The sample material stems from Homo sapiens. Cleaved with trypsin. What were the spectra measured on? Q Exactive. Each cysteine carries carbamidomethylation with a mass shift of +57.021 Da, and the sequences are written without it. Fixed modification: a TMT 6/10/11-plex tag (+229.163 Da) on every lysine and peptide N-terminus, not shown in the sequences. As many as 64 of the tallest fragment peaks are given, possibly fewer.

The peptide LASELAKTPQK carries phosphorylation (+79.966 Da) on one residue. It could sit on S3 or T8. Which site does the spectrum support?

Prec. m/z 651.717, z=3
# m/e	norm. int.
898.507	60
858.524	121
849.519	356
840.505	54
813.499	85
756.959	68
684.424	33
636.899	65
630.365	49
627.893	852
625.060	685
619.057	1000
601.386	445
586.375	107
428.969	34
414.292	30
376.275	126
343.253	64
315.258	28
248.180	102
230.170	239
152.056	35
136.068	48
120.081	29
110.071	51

The location is T8: LASELAKT[Phospho]PQK. Evidence: b7++ at 586.375 and b4+ at 630.365. Fits T8. Does not fit S3.

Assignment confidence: 0.99
Annotated peaks: 376.275 = y1+, 601.386 = y3+, 343.253 = b1+, 414.292 = b2+, 630.365 = b4+, 586.375 = b7++, 684.424 = y4-H3PO4+, 756.959 = y10-H3PO4++, 627.893 = b8-H3PO4++, 315.258 = a1+, 619.057 = prec-H3PO4+++, 230.170 = whole tag